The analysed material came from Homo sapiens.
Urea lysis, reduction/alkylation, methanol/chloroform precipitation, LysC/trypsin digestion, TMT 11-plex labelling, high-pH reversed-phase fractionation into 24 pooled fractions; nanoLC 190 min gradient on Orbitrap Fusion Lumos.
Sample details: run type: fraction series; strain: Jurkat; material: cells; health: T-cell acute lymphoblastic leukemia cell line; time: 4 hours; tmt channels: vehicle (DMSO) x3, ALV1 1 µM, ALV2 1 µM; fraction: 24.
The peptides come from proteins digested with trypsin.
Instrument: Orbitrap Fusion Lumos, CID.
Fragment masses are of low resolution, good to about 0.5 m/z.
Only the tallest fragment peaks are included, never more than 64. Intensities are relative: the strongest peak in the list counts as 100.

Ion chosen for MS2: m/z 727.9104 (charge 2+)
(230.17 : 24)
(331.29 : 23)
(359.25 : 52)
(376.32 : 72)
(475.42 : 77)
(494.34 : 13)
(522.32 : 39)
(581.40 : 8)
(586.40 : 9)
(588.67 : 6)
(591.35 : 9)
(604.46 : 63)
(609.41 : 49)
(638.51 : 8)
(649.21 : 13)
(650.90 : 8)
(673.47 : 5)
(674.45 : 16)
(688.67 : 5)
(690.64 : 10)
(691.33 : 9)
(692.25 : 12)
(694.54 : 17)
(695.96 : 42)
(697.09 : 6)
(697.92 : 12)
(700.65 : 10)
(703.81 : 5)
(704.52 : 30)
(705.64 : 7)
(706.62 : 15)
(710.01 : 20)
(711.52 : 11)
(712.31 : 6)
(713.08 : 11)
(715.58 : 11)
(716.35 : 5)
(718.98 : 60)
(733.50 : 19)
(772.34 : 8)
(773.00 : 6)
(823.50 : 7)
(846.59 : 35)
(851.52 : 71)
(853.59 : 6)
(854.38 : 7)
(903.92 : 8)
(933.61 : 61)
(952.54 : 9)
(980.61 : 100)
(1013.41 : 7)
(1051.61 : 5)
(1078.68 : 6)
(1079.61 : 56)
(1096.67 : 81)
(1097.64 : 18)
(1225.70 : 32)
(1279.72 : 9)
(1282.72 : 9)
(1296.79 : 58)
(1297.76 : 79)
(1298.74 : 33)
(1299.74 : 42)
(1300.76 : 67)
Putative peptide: [TMT6plex]-EYSLEEVK[TMT6plex]
Match confidence: 99%
Close rivals: none
Modifications: a TMT 6/10/11-plex tag on the N-terminus and a TMT 6/10/11-plex tag on K8 | Calculated mass: 1453.8070 Da | Precursor mass error: -0.5 ppm | Matched intensity: 60% | Backbone bonds with an ion: 7 of 7 | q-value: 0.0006 | From protein: E3 ubiquitin-protein ligase RNF213 (RNF213, Q63HN8) | Observed mass: 1453.806 Da | Order not fixed by the main ion series: none
Ion assignments: 980.61 is b6 | 1096.67 is y7 | 475.42 is y2 | 376.32 is y1 | 851.52 is b5 | 604.46 is y3 | 933.61 is y6 | 718.98 is prec-H2O 2+ | 1079.61 is b7 | 359.25 is b1 | 609.41 is b3 | 522.32 is b2 | 846.59 is y5 | 704.52 is b4-H2O | 331.29 is a1 | 733.50 is y4 | 1097.64 is y7 iso1 | 494.34 is a2 | 715.58 is y4-H2O | 586.40 is y3-H2O | 952.54 is a6 | 591.35 is b3-H2O | 581.40 is a3 | 705.64 is b4-H2O iso1 | 823.50 is a5 | 1078.68 is y7-H2O | 1051.61 is a7